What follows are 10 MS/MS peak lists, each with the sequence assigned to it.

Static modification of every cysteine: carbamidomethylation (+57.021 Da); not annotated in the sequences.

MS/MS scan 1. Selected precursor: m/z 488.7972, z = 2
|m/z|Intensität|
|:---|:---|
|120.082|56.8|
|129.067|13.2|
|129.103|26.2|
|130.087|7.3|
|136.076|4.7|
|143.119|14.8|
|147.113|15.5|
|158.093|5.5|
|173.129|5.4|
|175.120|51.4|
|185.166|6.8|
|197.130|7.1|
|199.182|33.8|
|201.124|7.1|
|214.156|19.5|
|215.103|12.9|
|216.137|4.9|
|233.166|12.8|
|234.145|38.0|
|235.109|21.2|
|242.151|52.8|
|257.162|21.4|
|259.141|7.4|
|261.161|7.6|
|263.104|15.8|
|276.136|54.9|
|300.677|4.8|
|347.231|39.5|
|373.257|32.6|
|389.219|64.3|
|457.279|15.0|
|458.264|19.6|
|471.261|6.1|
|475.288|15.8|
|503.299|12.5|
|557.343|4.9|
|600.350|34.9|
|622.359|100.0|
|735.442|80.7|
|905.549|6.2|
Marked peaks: y1 (147.11), y2 (234.15), y3 (347.23), y4 (475.29), y5 (622.36), y6 (735.44), y8 (905.55), b2 (129.07), b3 (242.15), y1-H2O (129.10), y1-NH3 (130.09), y2-H2O (216.14), y4-H2O (457.28), y4-NH3 (458.26), a3 (214.16), internal-IS-CO (173.13), internal-IS (201.12), internal-IF-CO (233.17), internal-IF (261.16), internal-FQ (276.14), internal-IFQ (389.22), Imm-F (120.08)
Call: AGIIFQISK, 99%
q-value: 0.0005 | Observed mass: 975.580 Da

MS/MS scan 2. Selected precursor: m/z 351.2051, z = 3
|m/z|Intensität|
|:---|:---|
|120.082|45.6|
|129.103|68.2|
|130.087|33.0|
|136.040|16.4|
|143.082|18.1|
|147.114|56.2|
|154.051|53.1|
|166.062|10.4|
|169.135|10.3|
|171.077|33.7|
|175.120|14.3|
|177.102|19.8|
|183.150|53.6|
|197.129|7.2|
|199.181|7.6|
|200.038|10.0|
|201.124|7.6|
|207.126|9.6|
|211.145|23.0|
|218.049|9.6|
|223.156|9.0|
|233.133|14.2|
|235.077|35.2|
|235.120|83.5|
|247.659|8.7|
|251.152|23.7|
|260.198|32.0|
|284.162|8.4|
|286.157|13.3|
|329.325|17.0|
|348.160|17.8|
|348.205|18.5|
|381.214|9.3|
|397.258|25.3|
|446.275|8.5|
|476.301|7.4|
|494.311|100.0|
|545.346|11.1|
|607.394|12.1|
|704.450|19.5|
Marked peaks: y1 (147.11), y2 (260.20), y3 (397.26), y4 (494.31), y4++ (247.66), y5 (607.39), y6 (704.45), b2 (235.08), b3 (348.16), y1-H2O (129.10), y1-NH3 (130.09), y4-H2O (476.30), b2-CH4SO (171.08), b3-CH4SO (284.16), b4-CH4SO (381.21), internal-LPH (348.21)
Call: SM[+15.9949]LPLPHLK, 99%
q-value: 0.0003 | Observed mass: 1050.593 Da

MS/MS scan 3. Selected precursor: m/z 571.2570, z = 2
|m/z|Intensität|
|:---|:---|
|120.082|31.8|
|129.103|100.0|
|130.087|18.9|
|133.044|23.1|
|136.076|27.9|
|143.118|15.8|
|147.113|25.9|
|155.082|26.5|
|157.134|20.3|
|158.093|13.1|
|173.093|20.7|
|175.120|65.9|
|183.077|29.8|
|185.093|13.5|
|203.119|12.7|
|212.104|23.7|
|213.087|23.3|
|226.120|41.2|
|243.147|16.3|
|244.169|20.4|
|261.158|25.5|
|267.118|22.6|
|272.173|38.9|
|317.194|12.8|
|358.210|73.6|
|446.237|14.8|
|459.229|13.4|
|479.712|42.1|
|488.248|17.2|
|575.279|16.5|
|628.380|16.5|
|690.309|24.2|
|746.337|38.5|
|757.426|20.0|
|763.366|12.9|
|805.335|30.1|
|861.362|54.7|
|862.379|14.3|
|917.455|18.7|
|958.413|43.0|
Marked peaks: y1 (147.11), y2 (261.16), y3 (358.21), y1-H2O (129.10), y1-NH3 (130.09), y2-H2O (243.15), a2 (267.12), Imm-F (120.08)
Call: M[+15.9949]FM[+15.9949]ENVPNK, 90%
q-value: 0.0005 | Observed mass: 1140.499 Da

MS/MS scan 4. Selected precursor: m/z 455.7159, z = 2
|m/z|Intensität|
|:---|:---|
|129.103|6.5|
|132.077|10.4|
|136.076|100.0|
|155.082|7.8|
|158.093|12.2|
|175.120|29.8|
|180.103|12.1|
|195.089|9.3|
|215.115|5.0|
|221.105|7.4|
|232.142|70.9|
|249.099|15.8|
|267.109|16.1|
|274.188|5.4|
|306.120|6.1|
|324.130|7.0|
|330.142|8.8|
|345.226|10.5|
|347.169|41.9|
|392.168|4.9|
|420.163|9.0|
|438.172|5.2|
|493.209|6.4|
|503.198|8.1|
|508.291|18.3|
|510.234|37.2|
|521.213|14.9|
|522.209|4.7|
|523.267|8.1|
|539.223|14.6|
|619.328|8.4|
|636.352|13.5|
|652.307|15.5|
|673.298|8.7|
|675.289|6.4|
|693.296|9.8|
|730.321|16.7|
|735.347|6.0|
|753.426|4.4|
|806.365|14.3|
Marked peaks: y1 (175.12), y2 (274.19), y3 (345.23), y4 (508.29), y5 (636.35), y1-NH3 (158.09), y5-NH3 (619.33), Imm-Y (136.08)
Call: NCQYAVR, 99%
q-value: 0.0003 | Observed mass: 909.417 Da

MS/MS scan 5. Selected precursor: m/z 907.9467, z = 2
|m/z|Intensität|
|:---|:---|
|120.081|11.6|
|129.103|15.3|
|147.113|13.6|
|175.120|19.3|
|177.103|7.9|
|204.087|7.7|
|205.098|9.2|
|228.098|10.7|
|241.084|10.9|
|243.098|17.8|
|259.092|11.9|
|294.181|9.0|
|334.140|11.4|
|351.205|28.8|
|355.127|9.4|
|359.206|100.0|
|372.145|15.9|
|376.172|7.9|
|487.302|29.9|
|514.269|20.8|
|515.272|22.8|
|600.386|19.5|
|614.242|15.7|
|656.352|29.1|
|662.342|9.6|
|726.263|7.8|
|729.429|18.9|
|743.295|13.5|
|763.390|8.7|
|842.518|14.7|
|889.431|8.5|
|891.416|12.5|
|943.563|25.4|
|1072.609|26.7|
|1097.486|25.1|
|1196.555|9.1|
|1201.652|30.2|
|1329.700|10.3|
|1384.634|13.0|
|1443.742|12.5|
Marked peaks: y1 (175.12), y3 (359.21), y4 (487.30), y5 (600.39), y6 (729.43), y7 (842.52), y8 (943.56), y9 (1072.61), y10 (1201.65), y11 (1329.70), y12 (1443.74), b2 (243.10), b3 (372.15), b5 (614.24), b6 (743.30), y11-H2O++ (656.35), b6-NH3 (726.26), internal-EE-H2O (241.08), internal-EE (259.09)
Call: [+42.0106]-AEENQEETLELKPSR, 99%
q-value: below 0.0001 | Observed mass: 1813.879 Da

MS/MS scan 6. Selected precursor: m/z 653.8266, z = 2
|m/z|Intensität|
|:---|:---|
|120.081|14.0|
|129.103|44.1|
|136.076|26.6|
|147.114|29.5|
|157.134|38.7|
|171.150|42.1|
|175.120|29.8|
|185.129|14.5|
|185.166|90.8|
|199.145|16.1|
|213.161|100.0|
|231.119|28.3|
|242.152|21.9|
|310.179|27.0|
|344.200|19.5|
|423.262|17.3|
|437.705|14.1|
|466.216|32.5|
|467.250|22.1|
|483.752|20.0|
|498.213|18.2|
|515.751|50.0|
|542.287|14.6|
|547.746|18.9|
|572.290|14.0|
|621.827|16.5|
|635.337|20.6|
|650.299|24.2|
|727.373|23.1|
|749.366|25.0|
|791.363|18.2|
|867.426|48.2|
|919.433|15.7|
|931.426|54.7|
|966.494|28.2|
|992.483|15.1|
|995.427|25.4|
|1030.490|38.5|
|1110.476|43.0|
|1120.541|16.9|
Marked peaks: y1 (175.12), y6 (791.36), y8 (995.43), y8++ (498.21), y9++ (547.75), b2 (213.16), y4-CH4SO (542.29), y8-CH4SO (931.43), y8-CH4SO++ (466.22), y9-CH4SO (1030.49), y9-CH4SO++ (515.75), a2 (185.17), p-CH4SO++ (621.83), Imm-F (120.08)
Call: VLVGM[+15.9949]GQHFM[+15.9949]R, 90%
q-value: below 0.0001 | Observed mass: 1305.639 Da

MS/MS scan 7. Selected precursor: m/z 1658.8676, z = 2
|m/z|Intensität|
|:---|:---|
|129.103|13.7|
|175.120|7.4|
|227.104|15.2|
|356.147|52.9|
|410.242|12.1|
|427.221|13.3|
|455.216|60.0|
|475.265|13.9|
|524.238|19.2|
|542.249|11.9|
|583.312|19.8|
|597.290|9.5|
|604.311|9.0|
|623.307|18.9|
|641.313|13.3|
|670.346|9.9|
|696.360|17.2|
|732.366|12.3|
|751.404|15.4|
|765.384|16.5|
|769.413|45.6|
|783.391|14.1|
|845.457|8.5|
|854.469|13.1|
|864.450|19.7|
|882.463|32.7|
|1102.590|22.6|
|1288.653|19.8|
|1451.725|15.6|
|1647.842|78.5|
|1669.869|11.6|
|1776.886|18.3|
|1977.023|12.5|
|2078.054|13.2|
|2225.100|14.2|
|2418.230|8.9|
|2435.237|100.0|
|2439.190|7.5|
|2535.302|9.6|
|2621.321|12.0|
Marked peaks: y1 (175.12), y4 (475.27), y5 (604.31), y6 (732.37), y7 (845.46), y10 (1102.59), y12 (1288.65), y13 (1451.73), y15 (1647.84), y16 (1776.89), y18 (1977.02), y19 (2078.05), y20 (2225.10), y22 (2435.24), b5 (597.29), b6 (696.36), b7 (783.39), b8 (882.46), b15 (1669.87), y22-NH3 (2418.23), b7-H2O (765.38), b8-H2O (864.45), a8 (854.47), internal-PE (227.10), internal-PEE (356.15), internal-SLEP (427.22), internal-PEEV (455.22), internal-PEEVS (542.25), internal-PEEVSV (641.31)
Call: [+42.0106]-AKPEEVSVPIFTSLEPVYGEGSLLQEATQR, 99%
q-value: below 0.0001 | From protein: Galactokinase (GAL1, Q9SEE5) | Observed mass: 3315.721 Da

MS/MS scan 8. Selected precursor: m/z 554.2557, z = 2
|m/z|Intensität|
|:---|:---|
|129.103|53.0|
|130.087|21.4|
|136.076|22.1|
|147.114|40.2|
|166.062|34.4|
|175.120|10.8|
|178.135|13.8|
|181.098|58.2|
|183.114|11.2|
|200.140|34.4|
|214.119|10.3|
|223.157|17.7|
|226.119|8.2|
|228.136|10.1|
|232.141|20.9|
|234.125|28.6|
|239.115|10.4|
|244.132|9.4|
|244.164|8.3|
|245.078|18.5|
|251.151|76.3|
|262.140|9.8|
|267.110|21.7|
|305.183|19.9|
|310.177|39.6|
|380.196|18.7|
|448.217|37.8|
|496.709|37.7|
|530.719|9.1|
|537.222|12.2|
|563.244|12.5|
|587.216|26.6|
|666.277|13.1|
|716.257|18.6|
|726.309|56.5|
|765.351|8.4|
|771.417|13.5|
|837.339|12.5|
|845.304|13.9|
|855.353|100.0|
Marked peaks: y1 (147.11), y5 (666.28), y6 (765.35), b2 (214.12), y1-H2O (129.10), y1-NH3 (130.09), y2-NH3 (244.13)
Call: VNEVEEM[+15.9949]NK, 90%
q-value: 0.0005 | Observed mass: 1106.497 Da

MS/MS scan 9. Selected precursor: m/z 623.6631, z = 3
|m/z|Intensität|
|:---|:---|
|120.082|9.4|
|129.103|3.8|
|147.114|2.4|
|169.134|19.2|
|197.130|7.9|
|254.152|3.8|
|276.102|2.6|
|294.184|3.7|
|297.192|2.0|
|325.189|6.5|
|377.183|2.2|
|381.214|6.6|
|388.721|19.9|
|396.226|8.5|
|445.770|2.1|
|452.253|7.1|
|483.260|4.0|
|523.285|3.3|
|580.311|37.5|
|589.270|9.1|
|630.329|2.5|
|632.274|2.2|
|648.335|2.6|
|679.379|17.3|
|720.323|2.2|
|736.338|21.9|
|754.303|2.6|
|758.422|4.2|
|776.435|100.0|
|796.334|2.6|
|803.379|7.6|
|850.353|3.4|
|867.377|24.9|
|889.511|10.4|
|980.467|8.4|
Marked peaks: y1 (147.11), y2 (294.18), y3 (381.21), y4 (452.25), y5 (523.29), y6 (580.31), y7 (679.38), y8 (776.44), y8++ (388.72), y9 (889.51), b5 (589.27), b6 (736.34), b7 (867.38), b8 (980.47), y1-H2O (129.10), y8-H2O (758.42), b4-CH4SO (396.23), b7-CH4SO (803.38), b7-NH3 (850.35), internal-PV-CO (169.13), internal-PV (197.13), internal-PVG (254.15), internal-M[+15.9949]Q (276.10), internal-PVGA (325.19), internal-AASF (377.18), internal-PVGAAS (483.26), Imm-F (120.08)
Call: LAM[+15.9949]QEFMILPVGAASFK, 99%
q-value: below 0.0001 | Observed mass: 1867.967 Da

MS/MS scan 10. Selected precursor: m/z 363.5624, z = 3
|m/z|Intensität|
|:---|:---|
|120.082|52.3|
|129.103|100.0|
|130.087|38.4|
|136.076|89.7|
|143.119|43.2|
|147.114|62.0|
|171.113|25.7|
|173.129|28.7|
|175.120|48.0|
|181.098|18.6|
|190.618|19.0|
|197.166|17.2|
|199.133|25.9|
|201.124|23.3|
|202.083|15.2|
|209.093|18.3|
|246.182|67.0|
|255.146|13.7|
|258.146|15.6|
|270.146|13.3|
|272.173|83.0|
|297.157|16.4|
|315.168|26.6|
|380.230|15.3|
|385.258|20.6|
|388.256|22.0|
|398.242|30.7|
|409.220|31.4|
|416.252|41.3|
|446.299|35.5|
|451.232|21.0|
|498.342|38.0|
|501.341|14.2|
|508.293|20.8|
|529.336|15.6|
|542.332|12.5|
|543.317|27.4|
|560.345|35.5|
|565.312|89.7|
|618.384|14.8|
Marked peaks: y1 (147.11), y2 (246.18), y4 (446.30), y5 (560.35), b4 (416.25), b5 (529.34), y1-H2O (129.10), y1-NH3 (130.09), y5-H2O (542.33), y5-NH3 (543.32), b4-H2O (398.24), a4 (388.26), a5 (501.34), internal-SIN-H2O (297.16), internal-SIN (315.17)
Call: KISSINSIVK, 99%
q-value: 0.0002 | Observed mass: 1087.665 Da

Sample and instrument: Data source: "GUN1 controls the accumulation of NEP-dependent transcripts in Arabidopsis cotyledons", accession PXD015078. organism=Arabidopsis thaliana. Soluble protein extracts from 6-day-old seedlings grown on plates with or without the plastid translation inhibitor lincomycin were analysed by DDA proteomics to find chloroplast transit peptide fragments. Wild type and gun1 mutants were compared; the runs here are wild type (Col-0) only. enzyme=trypsin. The instrument in this experiment was Q Exactive.